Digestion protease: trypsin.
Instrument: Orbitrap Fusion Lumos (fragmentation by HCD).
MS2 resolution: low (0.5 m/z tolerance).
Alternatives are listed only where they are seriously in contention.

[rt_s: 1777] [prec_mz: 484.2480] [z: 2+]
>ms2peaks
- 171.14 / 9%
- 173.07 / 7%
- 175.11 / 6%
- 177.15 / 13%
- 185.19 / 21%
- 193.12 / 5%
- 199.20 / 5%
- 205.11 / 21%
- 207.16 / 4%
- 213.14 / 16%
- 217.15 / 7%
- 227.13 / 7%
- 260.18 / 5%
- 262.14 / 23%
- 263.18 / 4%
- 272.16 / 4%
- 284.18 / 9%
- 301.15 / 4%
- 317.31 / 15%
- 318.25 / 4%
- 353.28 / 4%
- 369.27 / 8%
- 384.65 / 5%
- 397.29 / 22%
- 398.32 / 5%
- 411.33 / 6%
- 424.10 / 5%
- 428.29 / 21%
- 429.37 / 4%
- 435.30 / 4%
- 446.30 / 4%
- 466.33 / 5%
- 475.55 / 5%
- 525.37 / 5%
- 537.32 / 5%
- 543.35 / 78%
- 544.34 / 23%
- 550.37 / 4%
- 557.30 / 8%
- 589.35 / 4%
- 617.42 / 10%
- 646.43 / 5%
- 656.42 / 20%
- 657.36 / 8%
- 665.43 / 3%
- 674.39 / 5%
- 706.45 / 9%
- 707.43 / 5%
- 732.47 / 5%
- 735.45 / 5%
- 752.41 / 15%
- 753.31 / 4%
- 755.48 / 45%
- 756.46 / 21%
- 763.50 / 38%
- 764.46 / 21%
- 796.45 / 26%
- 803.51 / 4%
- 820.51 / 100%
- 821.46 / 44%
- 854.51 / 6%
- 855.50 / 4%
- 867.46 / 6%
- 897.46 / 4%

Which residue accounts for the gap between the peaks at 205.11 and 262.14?
With a residue mass of 57.02, glycine (G) matches the gap of 57.03.

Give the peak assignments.
260.18 is y2, 317.31 is y3, 446.30 is y4, 543.35 is y5, 706.45 is y6, 763.50 is y7, 820.51 is y8, 205.11 is b2, 262.14 is b3, 428.29 is y4-18, 525.37 is y5-18, 177.15 is a2, 397.29 is a4, 544.34 is y5+i, 707.43 is y6+i, 764.46 is y7+i

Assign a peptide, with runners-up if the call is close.
* FGGYPEGLK, 0.99

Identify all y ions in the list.
y2, y3, y4, y5, y6, y7 and y8.

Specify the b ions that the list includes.
b2 and b3.